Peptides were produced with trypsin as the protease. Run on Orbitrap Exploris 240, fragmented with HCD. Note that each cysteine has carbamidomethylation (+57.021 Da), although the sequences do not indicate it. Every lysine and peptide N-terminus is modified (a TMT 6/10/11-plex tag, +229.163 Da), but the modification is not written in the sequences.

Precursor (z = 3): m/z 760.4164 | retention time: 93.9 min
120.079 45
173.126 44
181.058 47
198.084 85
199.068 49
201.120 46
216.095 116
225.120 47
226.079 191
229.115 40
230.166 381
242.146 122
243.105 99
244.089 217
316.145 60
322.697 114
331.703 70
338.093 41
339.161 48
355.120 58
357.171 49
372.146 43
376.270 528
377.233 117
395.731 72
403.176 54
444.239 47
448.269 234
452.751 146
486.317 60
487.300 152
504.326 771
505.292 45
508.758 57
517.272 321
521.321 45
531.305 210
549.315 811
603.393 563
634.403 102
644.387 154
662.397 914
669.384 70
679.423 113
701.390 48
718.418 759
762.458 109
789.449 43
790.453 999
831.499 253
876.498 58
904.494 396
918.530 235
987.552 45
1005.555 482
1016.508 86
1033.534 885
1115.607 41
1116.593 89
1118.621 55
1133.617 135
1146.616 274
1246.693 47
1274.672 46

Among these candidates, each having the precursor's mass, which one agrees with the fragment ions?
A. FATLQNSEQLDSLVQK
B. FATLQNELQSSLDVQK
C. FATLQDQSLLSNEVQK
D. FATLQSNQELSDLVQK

B

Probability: 0.99
Fragment ions:
- 120.079: F immonium
- 173.126: SL-CO internal
- 198.084: QS-H2O internal
- 201.120: SL internal
- 216.095: QS internal
- 226.079: NE-H2O internal
- 229.115: LD internal
- 230.166: tag ion
- 242.146: LQ internal
- 243.105: QN internal
- 244.089: NE internal
- 316.145: SLD internal
- 339.161: NEL-H2O internal
- 357.171: NEL internal
- 372.146: QNE internal
- 376.270: y1
- 377.233: b1
- 403.176: SSLD internal
- 448.269: b2
- 486.317: y2-H2O
- 487.300: y2-NH3
- 504.326: y2
- 521.321: a3
- 531.305: b3-H2O
- 549.315: b3
- 603.393: y3
- 634.403: a4
- 644.387: b4-H2O
- 662.397: b4
- 701.390: y4-NH3
- 718.418: y4
- 762.458: a5
- 790.453: b5
- 831.499: y5
- 876.498: a6
- 904.494: b6
- 918.530: y6
- 987.552: y7-H2O
- 1005.555: y7
- 1016.508: b7-NH3
- 1033.534: b7
- 1115.607: y8-H2O
- 1116.593: y8-NH3
- 1118.621: a8
- 1133.617: y8
- 1146.616: b8
- 1246.693: y9
- 1274.672: b9